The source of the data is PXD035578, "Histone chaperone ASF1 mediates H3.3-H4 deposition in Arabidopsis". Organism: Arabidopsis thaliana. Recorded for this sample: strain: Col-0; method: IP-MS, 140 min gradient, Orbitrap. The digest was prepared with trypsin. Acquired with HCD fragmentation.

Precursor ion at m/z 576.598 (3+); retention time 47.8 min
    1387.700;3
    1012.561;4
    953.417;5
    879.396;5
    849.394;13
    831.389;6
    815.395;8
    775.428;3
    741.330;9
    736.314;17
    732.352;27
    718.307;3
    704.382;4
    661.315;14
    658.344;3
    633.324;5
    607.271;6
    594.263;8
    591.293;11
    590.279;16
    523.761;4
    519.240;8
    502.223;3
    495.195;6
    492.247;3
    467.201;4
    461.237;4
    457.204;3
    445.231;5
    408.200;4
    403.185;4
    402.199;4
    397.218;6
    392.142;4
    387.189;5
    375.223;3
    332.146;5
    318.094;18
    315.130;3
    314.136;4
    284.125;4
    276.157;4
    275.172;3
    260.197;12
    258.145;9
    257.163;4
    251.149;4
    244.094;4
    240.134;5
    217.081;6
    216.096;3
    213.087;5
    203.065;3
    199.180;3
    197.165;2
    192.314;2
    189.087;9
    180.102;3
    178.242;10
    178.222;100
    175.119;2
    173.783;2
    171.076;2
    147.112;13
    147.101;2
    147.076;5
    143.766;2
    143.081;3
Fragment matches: 147.11 y1; 189.09 a2; 217.08 b2; 258.15 y2-18; 276.16 y2; 315.13 ANE internal; 387.19 y3-18; 392.14 FDE internal; 492.25 b4; 502.22 y4-17; 519.24 y4; 590.28 y5; 607.27 b5; 661.32 y6; 718.31 b6-18; 732.35 y7; 736.31 b6; 815.40 y8-64; 831.39 b7-18; 849.39 b7; 879.40 y8
Peptide matches:
1. SEKFDELM[+15.9949]AAANEEK (0.99)
Formula: C72H114N18O29S
Calculated mass: 1726.7720 Da
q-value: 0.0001
Precursor neutral mass: 1726.772 Da
Stretches of unproven order: S1-E2, K3-F4, N12-E13